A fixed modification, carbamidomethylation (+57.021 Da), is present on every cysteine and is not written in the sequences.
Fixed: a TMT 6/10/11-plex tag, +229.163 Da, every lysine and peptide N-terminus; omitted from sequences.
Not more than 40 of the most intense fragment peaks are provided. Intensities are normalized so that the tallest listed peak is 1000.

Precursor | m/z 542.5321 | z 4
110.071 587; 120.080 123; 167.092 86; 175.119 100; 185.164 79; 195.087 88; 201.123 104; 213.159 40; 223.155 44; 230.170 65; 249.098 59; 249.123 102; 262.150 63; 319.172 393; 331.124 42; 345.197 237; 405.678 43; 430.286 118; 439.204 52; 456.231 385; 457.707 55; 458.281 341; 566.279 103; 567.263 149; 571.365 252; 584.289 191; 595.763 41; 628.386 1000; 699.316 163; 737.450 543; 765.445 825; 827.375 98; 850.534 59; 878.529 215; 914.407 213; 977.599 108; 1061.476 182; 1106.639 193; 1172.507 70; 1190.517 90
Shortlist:
1) DLIGHIVEFSQDQHGSR, near certain
PTMs: only the fixed ones | Chemical formula: C91[13C]4H148N27[15N]O30 | Theoretical neutral mass: 2166.1021 Da | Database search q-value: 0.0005 | Source protein: Pumilio homolog 2 (Pum2, Q80U58) | Position in protein: 726-742 | Neutral mass: 2166.099 Da | Order taken from the database: none
Interpreted peaks: b4 628.386; b5 765.445; imm(H) 110.071; a5 737.450; y3 319.172; y4 456.231; b2 458.281; b3 571.365; b1 345.197; b6 878.529; y8 914.407; b8 1106.639; y5 584.289; y9 1061.476; y6 699.316; y5-17 567.263; imm(F) 120.080; a2 430.286; b7 977.599; y5-18 566.279; y1 175.119; y7 827.375; y10 1190.517; internal GH 195.087; internal GH-28 167.092; internal IV-28 185.164; y10-18 1172.507; tag ion 230.170; y2 262.150; a6 850.534; y8^2+ 457.707; y4-17 439.204; y7-17^2+ 405.678; internal SQD 331.124; y10^2+ 595.763; internal IV 213.159

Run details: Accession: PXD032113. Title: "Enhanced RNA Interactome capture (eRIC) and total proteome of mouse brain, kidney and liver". Species sampled: Mus musculus. Sample conditions: strain: C57BL/6J; genotype: wild type. Cleavage enzyme: trypsin. Analysis was carried out on Orbitrap Fusion Lumos.